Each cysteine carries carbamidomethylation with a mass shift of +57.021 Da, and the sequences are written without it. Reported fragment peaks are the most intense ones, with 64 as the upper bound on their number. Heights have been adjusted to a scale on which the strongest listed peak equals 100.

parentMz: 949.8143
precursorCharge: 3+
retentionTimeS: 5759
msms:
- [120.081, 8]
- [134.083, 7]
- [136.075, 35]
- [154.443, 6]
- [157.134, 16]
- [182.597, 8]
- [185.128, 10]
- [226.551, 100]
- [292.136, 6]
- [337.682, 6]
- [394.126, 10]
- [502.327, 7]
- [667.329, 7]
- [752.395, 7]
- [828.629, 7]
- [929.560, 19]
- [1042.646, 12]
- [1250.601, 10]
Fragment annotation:
136.075: imm. Y
157.134: a2
185.128: b2
502.327: y4
929.560: y8
1042.646: y9
1250.601: y23(2+)
Top hit: ALYDDLGRAPDESDGTELNSLILEIK
Probability: 0.55
Other contenders: n/a

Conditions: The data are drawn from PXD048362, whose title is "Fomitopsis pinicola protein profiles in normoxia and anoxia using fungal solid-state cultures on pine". Organism(s): Fomitopsis pinicola. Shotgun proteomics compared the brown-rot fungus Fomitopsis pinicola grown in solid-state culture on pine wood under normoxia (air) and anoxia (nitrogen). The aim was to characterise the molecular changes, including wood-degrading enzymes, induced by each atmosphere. Proteins were digested with trypsin. Mass spectrometer used: Orbitrap Exploris 480.